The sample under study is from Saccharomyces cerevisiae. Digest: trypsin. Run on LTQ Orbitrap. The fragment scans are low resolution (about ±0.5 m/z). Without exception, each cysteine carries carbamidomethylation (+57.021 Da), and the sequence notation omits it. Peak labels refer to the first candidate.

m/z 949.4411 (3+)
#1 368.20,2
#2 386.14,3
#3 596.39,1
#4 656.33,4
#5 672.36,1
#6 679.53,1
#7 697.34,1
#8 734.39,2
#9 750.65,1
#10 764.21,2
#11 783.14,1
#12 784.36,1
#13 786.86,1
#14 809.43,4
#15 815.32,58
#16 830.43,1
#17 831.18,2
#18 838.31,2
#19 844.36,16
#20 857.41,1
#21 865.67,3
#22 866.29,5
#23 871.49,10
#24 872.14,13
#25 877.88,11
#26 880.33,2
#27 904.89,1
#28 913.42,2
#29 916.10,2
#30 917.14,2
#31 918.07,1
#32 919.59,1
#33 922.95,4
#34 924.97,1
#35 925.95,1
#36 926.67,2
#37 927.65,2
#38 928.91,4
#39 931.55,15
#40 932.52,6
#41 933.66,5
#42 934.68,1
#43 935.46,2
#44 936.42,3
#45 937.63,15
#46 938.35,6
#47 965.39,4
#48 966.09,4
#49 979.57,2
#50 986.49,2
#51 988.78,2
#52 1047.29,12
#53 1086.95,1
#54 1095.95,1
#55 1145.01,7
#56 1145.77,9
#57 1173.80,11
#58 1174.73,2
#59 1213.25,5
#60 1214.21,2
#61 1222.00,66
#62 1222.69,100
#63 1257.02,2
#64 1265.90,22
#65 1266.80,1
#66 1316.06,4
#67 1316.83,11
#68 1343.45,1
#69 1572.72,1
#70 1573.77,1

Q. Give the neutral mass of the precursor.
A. By the relation M = (m/z − 1.00728) × 3, M is 2845.301 Da.

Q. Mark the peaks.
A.
386.14  b4-H2O
656.33  y5
815.32  y21³⁺
844.36  y22³⁺
871.49  y7
877.88  y23³⁺
880.33  y14²⁺
965.39  y16²⁺
1047.29  y17²⁺
1173.80  y20²⁺
1213.25  y21-H2O²⁺
1222.00  y21²⁺
1265.90  y22²⁺
1316.06  y23²⁺

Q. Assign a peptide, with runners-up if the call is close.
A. TNTSPGPVYGNVCRPFLDNTPSHCR
ID confidence: near certain

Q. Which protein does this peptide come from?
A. D-arabinono-1,4-lactone oxidase (ALO1, P54783), residues 375 to 399.

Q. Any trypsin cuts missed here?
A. No missed sites.

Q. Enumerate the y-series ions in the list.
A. y5, y7, y14, y16, y17, y20, y21, y22 and y23.